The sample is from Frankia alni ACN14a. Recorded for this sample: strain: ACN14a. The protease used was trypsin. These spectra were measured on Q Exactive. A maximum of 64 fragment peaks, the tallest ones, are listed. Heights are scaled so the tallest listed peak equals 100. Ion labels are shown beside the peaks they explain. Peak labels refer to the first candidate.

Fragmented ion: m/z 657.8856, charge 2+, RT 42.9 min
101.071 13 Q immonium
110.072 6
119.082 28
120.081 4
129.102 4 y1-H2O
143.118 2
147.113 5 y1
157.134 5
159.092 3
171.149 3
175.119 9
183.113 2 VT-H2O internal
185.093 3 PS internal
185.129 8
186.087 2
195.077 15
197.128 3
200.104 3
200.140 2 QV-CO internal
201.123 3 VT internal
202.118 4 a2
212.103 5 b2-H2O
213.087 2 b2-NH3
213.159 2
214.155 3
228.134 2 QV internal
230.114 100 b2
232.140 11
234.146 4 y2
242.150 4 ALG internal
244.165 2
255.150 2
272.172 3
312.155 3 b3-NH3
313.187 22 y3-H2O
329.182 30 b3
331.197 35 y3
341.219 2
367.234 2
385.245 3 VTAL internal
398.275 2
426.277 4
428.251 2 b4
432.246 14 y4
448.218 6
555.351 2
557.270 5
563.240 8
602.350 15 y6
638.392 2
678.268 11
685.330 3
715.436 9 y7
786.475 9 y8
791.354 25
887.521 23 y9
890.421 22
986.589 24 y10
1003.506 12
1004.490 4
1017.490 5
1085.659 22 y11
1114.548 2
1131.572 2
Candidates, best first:
1) TQVVTALGLTPSK, 0.99
Molecular formula: C58H103N15O19
Theoretical neutral mass: 1313.7555 Da
Precursor error: +0.9 ppm
Explained intensity: 61%
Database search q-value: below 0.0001
Source protein: ABC-type Fe3+-siderophores transport system (FRAAL4168, Q0RI61)
Location: 173-185
Neutral mass: 1313.757 Da
Stretches of unproven order: T1-Q2, G8-L9
Probable co-eluting peptide: LAQLVLDDTDGR (2+), giving y1 175.119, b2 185.129, y2 232.140, y4 448.218, y5 563.240, y6 678.268, y7 791.354, y8 890.421, y9 1003.506, y10 1131.572